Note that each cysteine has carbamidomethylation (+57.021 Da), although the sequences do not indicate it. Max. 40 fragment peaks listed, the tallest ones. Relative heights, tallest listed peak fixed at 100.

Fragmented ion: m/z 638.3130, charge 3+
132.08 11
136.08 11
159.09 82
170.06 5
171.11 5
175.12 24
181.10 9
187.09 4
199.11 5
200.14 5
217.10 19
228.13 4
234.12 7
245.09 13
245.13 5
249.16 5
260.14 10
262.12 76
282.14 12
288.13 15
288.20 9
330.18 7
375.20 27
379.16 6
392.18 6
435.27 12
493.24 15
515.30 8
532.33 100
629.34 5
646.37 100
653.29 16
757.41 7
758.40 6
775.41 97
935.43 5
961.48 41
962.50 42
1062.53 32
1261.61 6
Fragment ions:
mz,ion
175.12,y1 +R
288.20,y2 +I
435.27,y3 +F
532.33,y4 +P
646.37,y5 +N
775.41,y6 +E
961.48,y7 +W
1062.53,y8 +T
262.12,b2 +FN
375.20,b3 +L
653.29,b5 +YD
515.30,y4-17
629.34,y5-17
757.41,y6-18
758.40,y6-17
245.09,b2-17
935.43,b8-17
234.12,a2
171.11,int(PT-28)
181.10,int(PT-18)
199.11,int(PT)
200.14,int(NL-28)
228.13,int(NL)
260.14,int(TW-28)
288.13,int(TW)
392.18,int(LYD)
136.08,immonium Y
159.09,immonium W
Putative peptide: FNLYDPTTWENPFIR (firm)
Mods: none
Formula: C91H125N21O25
Cleavages seen: 11 of 14
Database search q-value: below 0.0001
Organism: Sordaria macrospora
Observed mass: 1911.917 Da

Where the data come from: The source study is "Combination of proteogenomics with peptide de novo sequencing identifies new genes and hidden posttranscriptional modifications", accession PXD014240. Material from Sordaria macrospora was analysed. Conditions of this sample: strain: R19027 (wild type); genotype: wild type; genome: PRJNA391581; material: mycelium; time: 7 days; medium: BMM liquid medium; method: trypsin digestion, pH 8. Enzyme: trypsin.